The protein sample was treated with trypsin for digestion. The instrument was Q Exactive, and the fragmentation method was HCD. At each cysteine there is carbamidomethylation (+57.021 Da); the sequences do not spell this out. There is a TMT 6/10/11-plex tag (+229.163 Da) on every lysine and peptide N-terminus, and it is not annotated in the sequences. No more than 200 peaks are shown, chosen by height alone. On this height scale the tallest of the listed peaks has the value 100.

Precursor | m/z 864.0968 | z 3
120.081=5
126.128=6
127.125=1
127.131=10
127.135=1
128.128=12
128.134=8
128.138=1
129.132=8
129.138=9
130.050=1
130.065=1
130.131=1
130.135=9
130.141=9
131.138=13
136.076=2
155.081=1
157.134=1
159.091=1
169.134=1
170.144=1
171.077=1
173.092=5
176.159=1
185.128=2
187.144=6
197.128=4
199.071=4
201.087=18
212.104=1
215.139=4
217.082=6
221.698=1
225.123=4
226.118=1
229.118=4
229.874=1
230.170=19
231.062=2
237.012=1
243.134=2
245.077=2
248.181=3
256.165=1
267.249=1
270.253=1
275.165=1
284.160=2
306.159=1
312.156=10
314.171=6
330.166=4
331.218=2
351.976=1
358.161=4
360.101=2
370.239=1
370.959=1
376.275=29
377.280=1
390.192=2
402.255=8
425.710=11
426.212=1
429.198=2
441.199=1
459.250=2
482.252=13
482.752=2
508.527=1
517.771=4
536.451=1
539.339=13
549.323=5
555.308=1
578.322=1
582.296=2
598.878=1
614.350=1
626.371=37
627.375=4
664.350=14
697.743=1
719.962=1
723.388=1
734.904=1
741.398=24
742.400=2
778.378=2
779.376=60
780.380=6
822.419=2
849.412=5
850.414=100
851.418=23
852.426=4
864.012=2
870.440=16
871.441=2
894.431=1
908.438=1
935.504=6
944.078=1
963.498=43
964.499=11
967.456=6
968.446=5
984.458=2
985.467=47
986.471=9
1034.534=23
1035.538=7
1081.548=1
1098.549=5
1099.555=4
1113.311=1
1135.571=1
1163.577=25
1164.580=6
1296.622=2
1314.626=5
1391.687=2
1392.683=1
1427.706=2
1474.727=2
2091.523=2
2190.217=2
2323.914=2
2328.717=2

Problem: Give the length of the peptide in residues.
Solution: 19 amino acid residues.

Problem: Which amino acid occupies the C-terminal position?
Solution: Lysine, i.e. K.

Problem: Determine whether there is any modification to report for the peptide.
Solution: Yes, namely deamidation on N14.

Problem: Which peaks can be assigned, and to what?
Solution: 376.28 = y1; 539.34 = y2; 626.37 = y3; 741.40 = y4; 870.44 = y5; 985.47 = y6; 1098.55 = y7; 1314.63 = y9; 1427.71 = y10; 331.22 = b1; 402.26 = b2; 549.32 = b3; 664.35 = b4; 779.38 = b5; 850.41 = b6; 963.50 = b7; 1034.53 = b8; 1163.58 = b9; 1391.69 = b11; 723.39 = y4-H2O; 967.46 = y6-H2O; 968.45 = y6-NH3; 1296.62 = y9-H2O; 1474.73 = b12-H2O; 822.42 = a6; 935.50 = a7; 157.13 = int AI-CO; 173.09 = int AE-CO; 185.13 = int AI; 187.14 = int TL-CO; 197.13 = int TL-H2O; 199.07 = int DT-H2O; 201.09 = int AE; 215.14 = int TL; 217.08 = int DT; 225.12 = int EL-H2O; 229.12 = int LD; 231.06 = int DD; 243.13 = int EL; 245.08 = int N(+0.98)E; 256.17 = int AIA; 312.16 = int LDT-H2O; 314.17 = int IAE; 330.17 = int LDT; 358.16 = int ELD; 360.10 = int N(+0.98)ED; 429.20 = int AELD; 120.08 = imm F; 136.08 = imm Y; 230.17 = tag ion; 126.13 = reporter ion; 127.13 = reporter ion; 127.13 = reporter ion; 127.14 = reporter ion; 128.13 = reporter ion; 128.13 = reporter ion; 128.14 = reporter ion; 129.13 = reporter ion; 129.14 = reporter ion; 130.13 = reporter ion; 130.14 = reporter ion; 130.14 = reporter ion; 131.14 = reporter ion; 377.28 = y1 iso1; 627.38 = y3 iso1; 742.40 = y4 iso1; 780.38 = b5 iso1; 851.42 = b6 iso1; 852.43 = b6 iso2; 871.44 = y5 iso1; 964.50 = b7 iso1; 986.47 = y6 iso1; 1035.54 = b8 iso1; 1099.56 = y7 iso1; 1164.58 = b9 iso1; 1392.68 = b11 iso1

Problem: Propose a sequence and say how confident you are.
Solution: TAFDDAIAELDTLN(+0.98)EDSYK
Certainty: secure, 99%

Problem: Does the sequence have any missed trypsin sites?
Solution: The peptide contains none.